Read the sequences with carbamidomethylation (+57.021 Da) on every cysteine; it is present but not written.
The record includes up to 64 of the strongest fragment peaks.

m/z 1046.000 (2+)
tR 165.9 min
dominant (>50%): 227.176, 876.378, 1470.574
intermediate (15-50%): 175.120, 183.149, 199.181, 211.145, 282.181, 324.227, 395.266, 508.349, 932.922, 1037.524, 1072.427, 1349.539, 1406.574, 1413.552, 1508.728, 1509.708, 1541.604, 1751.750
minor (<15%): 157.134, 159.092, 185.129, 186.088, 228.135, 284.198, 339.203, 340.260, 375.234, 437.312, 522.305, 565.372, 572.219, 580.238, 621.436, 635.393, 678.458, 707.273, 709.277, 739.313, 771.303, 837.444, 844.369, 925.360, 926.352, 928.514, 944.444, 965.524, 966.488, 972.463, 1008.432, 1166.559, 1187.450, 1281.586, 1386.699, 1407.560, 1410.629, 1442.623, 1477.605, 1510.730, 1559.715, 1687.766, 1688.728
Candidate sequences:
- LLLPLAGPEDFSEEEM[Oxidation]ER | 99%
Modifications: oxidation on M16 | Molecular formula: C91H143N21O33S | From protein: Protein HGH1 homolog (HGH1, Q9BTY7) | Taxon: Homo sapiens | Measured neutral mass: 2089.985 Da | Order not fixed by the main ion series: P8-E9, S12-E13, E15-E17
Peak identities:
157.134 internal-LA-28
175.120 y1
183.149 internal-LP-28
185.129 internal-LA
199.181 a2
211.145 internal-LP
227.176 b2
282.181 internal-PLA
324.227 internal-LLP
339.203 internal-PLAG
340.260 b3
395.266 internal-LPLA
437.312 b4
580.238 y4
621.436 b6
678.458 b7
707.273 y11^2
709.277 y5
739.313 y13-64^2
771.303 y13^2
876.378 y15^2
925.360 y7
932.922 y16^2
1008.432 y8-64
1072.427 y8
1187.450 y9
1406.574 y12-64
1413.552 y11
1470.574 y12
1477.605 y13-64
1541.604 y13
1751.750 y15

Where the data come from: This sample is of Homo sapiens origin. Conditions of this sample: material: cell line. Note that fragmentation was by HCD.